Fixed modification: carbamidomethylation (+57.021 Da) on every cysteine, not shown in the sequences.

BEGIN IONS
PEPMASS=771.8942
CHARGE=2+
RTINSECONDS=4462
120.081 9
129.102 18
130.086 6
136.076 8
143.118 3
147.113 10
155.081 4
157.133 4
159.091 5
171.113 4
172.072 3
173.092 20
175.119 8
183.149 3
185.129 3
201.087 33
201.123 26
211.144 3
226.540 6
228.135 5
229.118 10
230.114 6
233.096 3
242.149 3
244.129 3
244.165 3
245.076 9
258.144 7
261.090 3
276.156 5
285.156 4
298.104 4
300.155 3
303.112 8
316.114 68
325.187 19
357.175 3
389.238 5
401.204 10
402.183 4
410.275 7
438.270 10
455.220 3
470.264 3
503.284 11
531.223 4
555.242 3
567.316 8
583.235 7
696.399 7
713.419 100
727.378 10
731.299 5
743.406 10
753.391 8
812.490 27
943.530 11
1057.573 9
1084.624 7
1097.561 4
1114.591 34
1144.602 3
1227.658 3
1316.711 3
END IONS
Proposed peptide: AEDIGNMVPLNIEK (very high)
Modifications: none
Elemental formula: C66H111N17O23S
Monoisotopic mass: 1541.7759 Da
Mass error: -1.4 ppm
Explained intensity: 80%
Backbone bonds with an ion: 11 of 13
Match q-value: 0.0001
From protein: ABC transporter substrate-binding protein (ENT78_10490, A0A7V4KFC6)
Protein positions: 79-92
Organism: Fervidobacterium pennivorans
Measured neutral mass: 1541.774 Da
Stretches of unproven order: A1-E2, P9-L10
What each peak is: 713.42 y6; 316.11 b3; 1114.59 y10; 201.09 b2; 812.49 y7; 201.12 internal-DI-CO; 173.09 a2; 325.19 internal-PLN; 129.10 y1-H2O; 943.53 y8; 503.28 y4; 727.38 y13-H2O^2+; 147.11 y1; 438.27 internal-PLNI; 229.12 internal-DI; 1057.57 y9; 245.08 internal-ED; 567.32 internal-PLNIE; 303.11 internal-GNM; 696.40 y6-NH3; 258.14 y2-H2O; 583.24 b6-NH3; 130.09 y1-NH3; 276.16 y2; 731.30 b7; 389.24 y3; 228.14 internal-LN; 1097.56 y10-NH3; 285.16 internal-IGN; 402.18 internal-GNMV; 171.11 internal-IG; 298.10 b3-H2O; 211.14 internal-PL; 357.18 internal-NIE; 143.12 internal-IG-CO; 183.15 internal-PL-CO; 1227.66 y11; 470.26 internal-LNIE; 172.07 internal-GN

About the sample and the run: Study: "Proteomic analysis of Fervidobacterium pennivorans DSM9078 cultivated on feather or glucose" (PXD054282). The sample was obtained from Fervidobacterium pennivorans DSM 9078. Recorded for this sample: strain: DSM 9078; genome: CP003260. Proteins were proteolysed with trypsin. Acquisition was done on Orbitrap Exploris 480.